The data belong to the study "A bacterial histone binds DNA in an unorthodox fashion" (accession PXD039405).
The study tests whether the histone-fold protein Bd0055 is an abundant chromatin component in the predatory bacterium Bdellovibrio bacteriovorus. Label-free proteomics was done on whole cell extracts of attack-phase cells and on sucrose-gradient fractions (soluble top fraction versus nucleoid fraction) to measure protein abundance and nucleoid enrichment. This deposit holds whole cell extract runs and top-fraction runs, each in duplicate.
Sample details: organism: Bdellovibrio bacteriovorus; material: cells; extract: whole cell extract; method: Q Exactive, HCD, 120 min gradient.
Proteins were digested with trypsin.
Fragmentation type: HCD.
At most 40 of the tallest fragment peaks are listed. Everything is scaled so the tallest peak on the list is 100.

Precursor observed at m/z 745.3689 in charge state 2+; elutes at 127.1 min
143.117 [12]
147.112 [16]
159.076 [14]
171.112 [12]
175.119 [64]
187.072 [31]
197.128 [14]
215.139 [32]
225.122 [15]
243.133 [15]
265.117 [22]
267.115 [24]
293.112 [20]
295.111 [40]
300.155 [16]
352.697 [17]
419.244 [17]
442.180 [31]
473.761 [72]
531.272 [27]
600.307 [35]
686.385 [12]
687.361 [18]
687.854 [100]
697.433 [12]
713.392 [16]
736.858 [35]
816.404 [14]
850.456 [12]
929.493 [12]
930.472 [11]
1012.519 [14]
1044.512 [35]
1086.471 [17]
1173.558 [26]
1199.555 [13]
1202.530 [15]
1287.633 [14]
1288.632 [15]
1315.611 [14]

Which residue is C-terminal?
Arginine, symbol R.

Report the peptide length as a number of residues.
Its length is 12 residues.

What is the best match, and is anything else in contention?
DALEDLEREMIR
Confidence in the match: 0.99
Lower-ranked matches: none

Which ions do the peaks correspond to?
a2 = 159.076, y1 = 175.119, b2 = 187.072, internal-LE-CO = 215.139, internal-LE-H2O = 225.122, internal-LE = 243.133, b3 = 300.155, y3 = 419.244, y7^2+ = 473.761, y8^2+ = 531.272, y5-NH3 = 687.361, y11^2+ = 687.854, prec-NH3^2+ = 736.858, y6-NH3 = 816.404, y7-NH3 = 929.493, y8-NH3 = 1044.512, y9-NH3 = 1173.558, b10 = 1202.530, b11 = 1315.611

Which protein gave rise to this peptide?
Nitrogen fixation protein NifA (AZI86_05865, A0A150WQ67, Bdellovibrio bacteriovorus), residues 467 to 478; it is shared, with other genes numbering 3.